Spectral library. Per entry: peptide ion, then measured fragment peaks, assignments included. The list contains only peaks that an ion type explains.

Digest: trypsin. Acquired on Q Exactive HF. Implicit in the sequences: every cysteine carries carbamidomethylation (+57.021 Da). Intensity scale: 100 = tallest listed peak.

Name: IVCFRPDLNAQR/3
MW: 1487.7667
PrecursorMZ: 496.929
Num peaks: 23
112.087 5 Imm-R-17
120.081 30 Imm-F
133.043 12 Imm-C(cam)
158.092 7 y1-17
175.119 30 y1
185.165 58 a2
213.159 9 b2
260.106 5 VC internal
280.111 12 CF-28 internal
286.150 4 y2-17
308.105 4 CF internal
374.213 3 y3
464.206 8 CFR internal
476.752 4 y8-17^2+
485.263 4 y8^2+
488.256 5 y4
558.798 16 y9^2+
601.340 27 y5
630.301 11 y10-17^2+
638.813 100 y10^2+
688.348 50 y11^2+
813.420 29 y7
952.489 3 y8-17
Est. probability: 99%

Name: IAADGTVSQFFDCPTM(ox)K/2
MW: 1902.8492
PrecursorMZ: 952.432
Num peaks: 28
147.113 31 y1
157.133 60 a2
185.128 100 b2
240.134 26 GTV-18 internal
244.092 11 ADG internal
256.092 37 DGT-18 internal
256.164 16 b3
258.143 17 GTV internal
274.102 24 DGT internal
294.146 27 y2
345.141 19 ADGT internal
353.180 11 b4-18
371.190 18 b4
428.251 70 y4-64
474.234 20 y4-18
492.250 81 y4
511.250 31 b6-18
588.277 73 y5-64
635.252 18 y5-17
652.279 58 y5
767.298 31 y6
850.371 44 y7-64
914.366 32 y7
997.444 41 y8-64
1061.441 26 y8
1212.535 79 y10-64
1276.530 38 y10
1311.596 25 y11-64
Est. probability: 99%

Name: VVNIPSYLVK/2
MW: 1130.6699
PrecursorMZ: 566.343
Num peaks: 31
84.081 6 Imm-K-17
86.097 30 Imm-L/I
87.056 8 Imm-N
129.102 8 y1-18
130.086 4 y1-17
136.076 10 Imm-Y
147.113 10 y1
157.097 2 PS-28 internal
171.149 100 a2
185.092 6 PS internal
199.144 46 b2
200.139 29 NI-28 internal
214.118 16 VN internal
228.134 8 NI internal
246.181 8 y2
277.155 4 YL internal
313.186 47 b3
327.205 3 VNI internal
330.144 15 PSY-18 internal
348.155 30 PSY internal
353.709 3 y6^2+
359.265 8 y3
364.187 3 SYL internal
461.239 36 IPSY internal
522.328 6 y4
560.307 13 PSYLV internal
609.360 4 y5
706.412 68 y6
819.496 6 y7
916.509 3 y8-17
933.538 14 y8
Est. probability: 99%

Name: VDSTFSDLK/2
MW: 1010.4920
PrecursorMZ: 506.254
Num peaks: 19
72.081 100 Imm-V
74.061 5 Imm-T
84.081 13 Imm-K-17
86.097 48 Imm-L/I
120.081 17 Imm-F
129.102 21 y1-18
130.086 8 y1-17
147.113 20 y1
187.107 18 a2
215.102 12 b2
249.123 3 TF internal
260.197 14 y2
350.134 4 FSD internal
375.225 4 y3
462.255 5 y4
609.323 6 y5
710.372 3 y6
797.406 6 y7
912.430 4 y8
Est. probability: 99%

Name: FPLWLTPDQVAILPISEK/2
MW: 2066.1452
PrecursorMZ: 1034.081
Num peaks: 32
147.113 21 y1
159.091 33 Imm-W
173.129 4 IS-28 internal
183.149 29 PL-28 internal
197.127 11 LT-18 internal
201.123 15 IS internal
211.144 37 PL internal
213.086 10 PD internal
215.138 13 LT internal
217.133 23 a2
245.128 36 b2
258.143 5 y2-18
298.173 5 PIS internal
340.202 9 b3-18
341.144 28 PDQ internal
358.214 34 b3
363.186 33 y3
397.223 39 PLW internal
440.212 15 PDQV internal
510.306 17 PLWL internal
511.249 28 PDQVA internal
516.299 24 a4
544.295 20 b4
573.324 100 y5
657.368 11 b5
686.410 36 y6
740.404 5 b6-18
758.422 5 b6
799.490 5 y7
870.527 13 y8
1309.743 26 y12
1410.772 13 y13
Est. probability: 99%

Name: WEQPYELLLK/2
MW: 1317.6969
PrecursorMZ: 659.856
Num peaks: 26
101.071 40 Imm-Q
102.055 8 Imm-E
129.102 26 y1-18
130.086 23 y1-17
136.075 39 Imm-Y
147.112 40 y1
159.091 100 Imm-W
260.196 27 y2
288.134 31 a2
316.129 45 b2
373.281 16 y3
390.165 53 PYE internal
406.197 12 YEL internal
427.161 9 b3-17
444.186 8 b3
486.364 17 y4
493.289 15 y8-18^2+
503.249 51 PYEL internal
615.407 11 y5
616.331 28 PYELL internal
729.419 7 PYELLL internal
778.470 12 y6
875.521 50 y7
985.578 9 y8-18
986.560 18 y8-17
1132.619 6 y9
Est. probability: 99%